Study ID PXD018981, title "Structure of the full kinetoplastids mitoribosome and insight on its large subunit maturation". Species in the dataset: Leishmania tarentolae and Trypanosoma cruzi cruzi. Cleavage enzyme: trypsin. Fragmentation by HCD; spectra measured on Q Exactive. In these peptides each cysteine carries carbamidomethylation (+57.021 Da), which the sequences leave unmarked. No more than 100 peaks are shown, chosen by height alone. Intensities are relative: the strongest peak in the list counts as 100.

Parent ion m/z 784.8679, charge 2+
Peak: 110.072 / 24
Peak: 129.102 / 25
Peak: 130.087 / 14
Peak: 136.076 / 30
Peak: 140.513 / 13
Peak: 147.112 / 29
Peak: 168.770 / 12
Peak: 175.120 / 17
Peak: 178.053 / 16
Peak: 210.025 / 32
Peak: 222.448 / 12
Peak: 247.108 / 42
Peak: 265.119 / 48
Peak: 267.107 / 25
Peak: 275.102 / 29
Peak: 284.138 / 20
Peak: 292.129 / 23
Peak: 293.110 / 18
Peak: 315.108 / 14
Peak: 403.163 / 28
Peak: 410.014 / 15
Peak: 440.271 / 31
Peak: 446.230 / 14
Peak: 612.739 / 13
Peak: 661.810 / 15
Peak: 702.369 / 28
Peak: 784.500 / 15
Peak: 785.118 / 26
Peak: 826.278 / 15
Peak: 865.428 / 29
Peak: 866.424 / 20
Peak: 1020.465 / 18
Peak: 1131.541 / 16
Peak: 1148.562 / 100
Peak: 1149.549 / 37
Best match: EYQPWYFDRHK (99%)
Calculated mass: 1567.7208 Da; Precursor neutral mass: 1567.721 Da
Peaks accounted for:
147.112 → y1
440.271 → y3
702.369 → y5
865.428 → y6
1148.562 → y8
293.110 → b2
129.102 → y1-H2O
130.087 → y1-NH3
1131.541 → y8-NH3
275.102 → b2-H2O
403.163 → b3-H2O
265.119 → a2
284.138 → internal PW
292.129 → internal YQ
110.072 → imm(H)
136.076 → imm(Y)
866.424 → y6 13C